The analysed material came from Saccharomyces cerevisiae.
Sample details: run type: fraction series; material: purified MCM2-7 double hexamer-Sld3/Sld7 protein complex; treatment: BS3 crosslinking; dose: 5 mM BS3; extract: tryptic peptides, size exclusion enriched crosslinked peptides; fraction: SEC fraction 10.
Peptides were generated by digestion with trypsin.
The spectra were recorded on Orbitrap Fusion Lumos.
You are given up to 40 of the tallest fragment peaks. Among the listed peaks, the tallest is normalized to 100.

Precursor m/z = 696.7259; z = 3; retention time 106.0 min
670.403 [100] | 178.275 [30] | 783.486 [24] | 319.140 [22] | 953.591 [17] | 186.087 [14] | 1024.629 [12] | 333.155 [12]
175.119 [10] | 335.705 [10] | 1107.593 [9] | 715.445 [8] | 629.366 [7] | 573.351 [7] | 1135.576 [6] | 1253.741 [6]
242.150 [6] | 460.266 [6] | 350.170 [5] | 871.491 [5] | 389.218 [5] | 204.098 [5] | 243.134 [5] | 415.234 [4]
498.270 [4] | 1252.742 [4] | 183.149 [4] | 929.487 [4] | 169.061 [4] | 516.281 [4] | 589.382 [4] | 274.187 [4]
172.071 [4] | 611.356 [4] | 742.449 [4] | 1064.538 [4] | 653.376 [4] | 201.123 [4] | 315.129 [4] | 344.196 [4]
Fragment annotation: 169.061 = b2-NH3, 175.119 = y1, 186.087 = b2, 242.150 = int IQ, 274.187 = y2, 333.155 = b3, 335.705 = y5^2, 389.218 = int QFI, 460.266 = y3, 573.351 = y4, 653.376 = y5-NH3, 670.403 = y5, 783.486 = y6, 953.591 = y7, 1024.629 = y8, 1064.538 = b9, 1135.576 = b10, 1252.742 = y10, 1253.741 = y10 iso1
Interpretation: GQFIQYVDLAK(ac)LPLWVR
Confidence: fairly high, 90%
Precursor error: -0.4 ppm
Matched intensity: 64%
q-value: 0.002
Source protein: Mitochondrial morphogenesis protein SLD7 (SLD7, Q08457)
Residues: 42-58
Stretches of unproven order: G1-Q2, I4-V7, D8-L9